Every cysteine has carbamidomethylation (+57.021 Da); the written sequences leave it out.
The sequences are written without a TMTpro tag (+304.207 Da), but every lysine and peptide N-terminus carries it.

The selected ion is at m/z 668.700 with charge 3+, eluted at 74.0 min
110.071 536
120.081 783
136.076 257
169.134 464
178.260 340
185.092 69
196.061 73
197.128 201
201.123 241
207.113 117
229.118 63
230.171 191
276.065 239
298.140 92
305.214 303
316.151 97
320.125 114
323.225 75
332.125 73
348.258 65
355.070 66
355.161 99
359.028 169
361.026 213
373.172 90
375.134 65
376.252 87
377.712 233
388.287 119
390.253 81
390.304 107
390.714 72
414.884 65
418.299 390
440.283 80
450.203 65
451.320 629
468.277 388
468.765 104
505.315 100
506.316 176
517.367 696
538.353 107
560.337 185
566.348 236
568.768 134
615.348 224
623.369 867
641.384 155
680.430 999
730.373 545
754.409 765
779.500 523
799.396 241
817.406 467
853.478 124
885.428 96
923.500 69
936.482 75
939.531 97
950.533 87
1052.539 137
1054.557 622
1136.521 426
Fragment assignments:
451.320  y1
566.348  y2
623.369  y3
754.409  y4
377.712  y4^2
853.478  y5
950.533  y6
418.299  b1
517.367  b2
680.430  b3
779.500  b4
939.531  b5
1054.557  b6
390.304  a1
169.134  internal PV-28
197.128  internal PV
276.065  internal CD
375.134  internal VCD
136.076  imm Y
305.214  intact tag
Top candidate: LVYVCDPVMGDK
Match probability: 0.99
Competing matches: none
Molecular formula: C77[13C]14H148N16[15N]4O25S2
Monoisotopic mass: 2003.0717 Da
Protein: Pyridoxal kinase (Pdxk, Q8K183)
Taxon: Mus musculus
Precursor neutral mass: 2003.078 Da

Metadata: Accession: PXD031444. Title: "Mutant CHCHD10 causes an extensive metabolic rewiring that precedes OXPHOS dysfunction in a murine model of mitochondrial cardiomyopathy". The sample is from Mus musculus. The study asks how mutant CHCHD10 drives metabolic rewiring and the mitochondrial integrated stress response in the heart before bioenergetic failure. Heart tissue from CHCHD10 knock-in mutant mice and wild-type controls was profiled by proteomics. Sample conditions: material: heart. Protease used: trypsin. How were the spectra acquired? On Orbitrap Fusion Lumos, using HCD.